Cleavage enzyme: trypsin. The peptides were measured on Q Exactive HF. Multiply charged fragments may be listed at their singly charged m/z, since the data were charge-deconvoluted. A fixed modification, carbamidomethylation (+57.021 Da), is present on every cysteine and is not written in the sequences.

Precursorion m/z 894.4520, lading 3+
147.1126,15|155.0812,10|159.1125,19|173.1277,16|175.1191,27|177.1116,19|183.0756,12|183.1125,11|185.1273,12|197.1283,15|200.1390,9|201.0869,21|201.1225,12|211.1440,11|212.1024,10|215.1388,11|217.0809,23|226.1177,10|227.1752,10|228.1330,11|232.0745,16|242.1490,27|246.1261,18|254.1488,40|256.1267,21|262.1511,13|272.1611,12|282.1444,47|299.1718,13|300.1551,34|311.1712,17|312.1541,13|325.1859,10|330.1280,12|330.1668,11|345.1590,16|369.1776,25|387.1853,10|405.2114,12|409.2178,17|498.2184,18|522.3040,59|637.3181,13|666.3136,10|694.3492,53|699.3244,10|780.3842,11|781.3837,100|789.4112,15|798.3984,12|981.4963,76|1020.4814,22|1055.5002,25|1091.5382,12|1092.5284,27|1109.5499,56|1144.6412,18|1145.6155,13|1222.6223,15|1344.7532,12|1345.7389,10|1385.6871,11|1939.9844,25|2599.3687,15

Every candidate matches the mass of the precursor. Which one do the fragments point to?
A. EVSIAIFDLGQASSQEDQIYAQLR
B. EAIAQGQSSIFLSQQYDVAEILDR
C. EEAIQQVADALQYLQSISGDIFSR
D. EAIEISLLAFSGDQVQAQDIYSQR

Option C.

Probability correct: 0.95
Peak labels:
internal SI-CO	173.13
y1	175.12
internal EA-H2O	183.08
internal SI-H2O	183.11
internal AI	185.13
internal QV-CO	200.14
internal EA	201.09
internal SI	201.12
internal QV	228.13
internal IQ	242.15
y2	262.15
internal QVA	299.17
internal DAL	300.16
b3	330.13
internal LQY	405.21
y3	409.22
y4	522.30
y5	637.32
y6	694.35
b6	699.32
b7-H2O	780.38
y7	781.38
b7	798.40
y9	981.50
b10	1055.50
y10-H2O	1091.54
y10-NH3	1092.53
y10	1109.55
y11	1222.62
y12	1385.69